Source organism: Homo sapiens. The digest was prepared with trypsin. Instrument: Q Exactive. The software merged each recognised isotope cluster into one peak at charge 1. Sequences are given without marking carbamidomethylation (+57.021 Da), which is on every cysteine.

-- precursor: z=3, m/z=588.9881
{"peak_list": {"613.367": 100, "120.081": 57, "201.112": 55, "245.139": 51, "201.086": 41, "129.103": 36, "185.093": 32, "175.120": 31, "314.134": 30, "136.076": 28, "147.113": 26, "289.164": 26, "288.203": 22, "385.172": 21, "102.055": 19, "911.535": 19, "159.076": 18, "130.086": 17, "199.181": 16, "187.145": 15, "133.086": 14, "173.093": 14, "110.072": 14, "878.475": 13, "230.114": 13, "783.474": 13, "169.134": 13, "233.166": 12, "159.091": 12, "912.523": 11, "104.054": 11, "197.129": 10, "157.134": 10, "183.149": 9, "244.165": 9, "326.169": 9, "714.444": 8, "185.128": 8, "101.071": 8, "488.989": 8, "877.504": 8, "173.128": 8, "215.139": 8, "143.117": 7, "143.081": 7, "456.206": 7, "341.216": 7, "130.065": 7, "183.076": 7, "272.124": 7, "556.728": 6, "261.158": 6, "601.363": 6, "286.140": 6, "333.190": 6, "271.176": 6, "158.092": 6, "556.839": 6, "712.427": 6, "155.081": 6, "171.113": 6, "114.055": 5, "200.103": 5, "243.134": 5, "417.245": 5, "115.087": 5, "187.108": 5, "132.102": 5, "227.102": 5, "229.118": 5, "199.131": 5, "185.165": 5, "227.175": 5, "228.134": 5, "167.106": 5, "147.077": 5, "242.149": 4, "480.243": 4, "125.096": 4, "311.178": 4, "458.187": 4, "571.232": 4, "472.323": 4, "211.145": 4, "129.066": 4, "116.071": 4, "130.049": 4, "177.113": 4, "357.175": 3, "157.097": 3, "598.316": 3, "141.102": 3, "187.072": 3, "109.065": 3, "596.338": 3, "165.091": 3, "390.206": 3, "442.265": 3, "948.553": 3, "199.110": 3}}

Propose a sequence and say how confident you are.
[+42.0106]-AAEAADLGLGAAVPVELR - 0.99

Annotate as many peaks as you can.
  102.055 imm(E)
  114.055 b1
  157.097 a2
  158.092 y1-NH3
  175.120 y1
  185.093 b2
  200.103 internal GAA
  228.134 internal GLG
  242.149 internal LGA
  271.176 y2-NH3
  272.124 internal AEA
  286.140 a3
  288.203 y2
  314.134 b3
  326.169 internal PVE
  341.216 internal LGLG
  357.175 a4
  385.172 b4
  417.245 y3
  456.206 b5
  571.232 b6
  596.338 y5-NH3
  613.367 y5
  712.427 y6
  783.474 y7
  911.535 y9

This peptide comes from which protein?
General transcription factor 3C polypeptide 5 (GTF3C5, Q9Y5Q8), residues 2 to 19.